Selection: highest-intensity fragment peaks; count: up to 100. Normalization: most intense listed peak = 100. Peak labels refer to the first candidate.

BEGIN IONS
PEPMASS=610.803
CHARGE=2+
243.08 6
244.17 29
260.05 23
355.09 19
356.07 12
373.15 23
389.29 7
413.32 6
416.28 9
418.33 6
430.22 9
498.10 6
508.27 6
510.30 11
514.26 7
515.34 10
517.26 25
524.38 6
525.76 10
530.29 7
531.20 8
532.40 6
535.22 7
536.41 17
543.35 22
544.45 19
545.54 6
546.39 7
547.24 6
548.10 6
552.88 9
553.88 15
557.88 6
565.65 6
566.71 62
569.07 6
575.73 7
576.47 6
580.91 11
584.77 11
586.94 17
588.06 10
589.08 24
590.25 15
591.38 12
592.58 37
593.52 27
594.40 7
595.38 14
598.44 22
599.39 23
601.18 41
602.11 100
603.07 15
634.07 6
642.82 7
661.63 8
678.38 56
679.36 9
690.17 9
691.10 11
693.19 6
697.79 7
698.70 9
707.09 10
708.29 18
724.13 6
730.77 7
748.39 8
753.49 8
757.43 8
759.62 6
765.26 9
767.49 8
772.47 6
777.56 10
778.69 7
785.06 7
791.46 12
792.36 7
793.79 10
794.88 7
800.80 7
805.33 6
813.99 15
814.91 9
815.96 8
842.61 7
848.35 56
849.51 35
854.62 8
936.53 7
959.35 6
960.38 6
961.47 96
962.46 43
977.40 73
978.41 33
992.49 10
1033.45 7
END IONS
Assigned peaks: 244.17: y2, 416.28: y4, 531.20: y5, 678.38: y6, 791.46: y7, 848.35: y8, 961.47: y9, 260.05: b2, 373.15: b3, 430.22: b4, 543.35: b5, 805.33: b7, 977.40: b9, 514.26: y5-NH3, 243.08: b2-NH3, 355.09: b3-H2O, 959.35: b9-H2O, 960.38: b9-NH3, 602.11: precursor-H2O++, 679.36: y6 M+1, 792.36: y7 M+1, 849.51: y8 M+1, 962.46: y9 M+1, 978.41: b9 M+1
Possible identities:
- MQLGLFDGDPK (0.99)
Mods: none
Formula: C54H85N13O17S
Intensity explained: 44%
Bond coverage: 7 of 10
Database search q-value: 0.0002
Protein's organism: Ceratopteris richardii
Neutral mass: 1219.591 Da

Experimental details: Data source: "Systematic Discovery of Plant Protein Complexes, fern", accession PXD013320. Sampled organism(s): Ceratopteris richardii. Frozen fronds powdered, extracted in Tris/NaCl/NP40 buffer, fractionated by SEC (BioSep SEC-s4000), SP3 bead digestion with trypsin, C18 desalting, Orbitrap Fusion data-dependent CID, 75 min gradient. Experimental condition: run type: fraction series; material: frond extract; extract: native extract, size exclusion chromatography. Cleaved with trypsin. Instrument of acquisition: Orbitrap Fusion. Fragments were measured at unit resolution, so match them within 0.5 m/z.